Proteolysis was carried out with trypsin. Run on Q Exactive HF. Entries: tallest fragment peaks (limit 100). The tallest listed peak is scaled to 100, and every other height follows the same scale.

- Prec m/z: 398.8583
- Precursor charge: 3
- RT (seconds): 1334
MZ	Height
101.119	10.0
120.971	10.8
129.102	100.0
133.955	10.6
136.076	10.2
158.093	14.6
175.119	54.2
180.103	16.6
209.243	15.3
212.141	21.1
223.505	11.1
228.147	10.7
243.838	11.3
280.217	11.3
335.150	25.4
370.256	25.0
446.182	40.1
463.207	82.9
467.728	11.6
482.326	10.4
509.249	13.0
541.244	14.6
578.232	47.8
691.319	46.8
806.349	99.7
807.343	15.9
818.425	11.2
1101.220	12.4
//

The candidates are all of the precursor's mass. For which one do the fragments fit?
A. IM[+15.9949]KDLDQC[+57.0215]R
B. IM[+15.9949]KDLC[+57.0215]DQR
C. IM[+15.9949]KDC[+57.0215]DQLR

Result: A, IM[+15.9949]KDLDQC[+57.0215]R.

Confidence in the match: very strong, 99%
What each peak is: 158.093 (y1-NH3) | 175.119 (y1) | 335.150 (y2) | 446.182 (y3-NH3) | 463.207 (y3) | 467.728 (y7²⁺) | 541.244 (y8²⁺) | 578.232 (y4) | 691.319 (y5) | 806.349 (y6)